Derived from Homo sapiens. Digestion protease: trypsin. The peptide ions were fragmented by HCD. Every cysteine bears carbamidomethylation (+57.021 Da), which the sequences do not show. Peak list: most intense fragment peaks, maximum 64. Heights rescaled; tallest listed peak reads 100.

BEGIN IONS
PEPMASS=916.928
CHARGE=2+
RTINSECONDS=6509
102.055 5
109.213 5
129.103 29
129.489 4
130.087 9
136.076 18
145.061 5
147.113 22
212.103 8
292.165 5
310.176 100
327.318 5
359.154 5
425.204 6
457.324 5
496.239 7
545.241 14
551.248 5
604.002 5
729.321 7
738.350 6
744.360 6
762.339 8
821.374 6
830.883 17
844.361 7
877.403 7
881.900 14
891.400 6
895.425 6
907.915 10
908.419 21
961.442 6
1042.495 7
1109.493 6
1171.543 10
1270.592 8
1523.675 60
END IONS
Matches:
- ATGEGFVEFRNEADYK (0.99)
Mods: none; Elemental formula: C81H117N21O28; Monoisotopic mass: 1831.8377 Da; Intensity explained: 78%; Bonds covered: 10 of 15; Protein: RNA-binding protein 12 (RBM12, Q9NTZ6); Position in protein: 470-485; Order not shown by the fragments: A1-T2, G3-E4, G5-F6, R10-E12
Fragment annotation: 310.18 [y2] | 1523.68 [b14] | 129.10 [y1-H2O] | 147.11 [y1] | 908.42 [parent-NH3 2+] | 136.08 [imm(Y)] | 830.88 [y14 2+] | 545.24 [b6-H2O] | 1171.54 [y9] | 907.92 [parent-H2O 2+] | 130.09 [y1-NH3] | 212.10 [b3-H2O] | 762.34 [b14 2+] | 1270.59 [y10] | 1042.50 [y8] | 496.24 [y4] | 895.43 [y7] | 425.20 [y3] | 292.17 [y2-H2O] | 102.06 [imm(E)] | 359.15 [b4]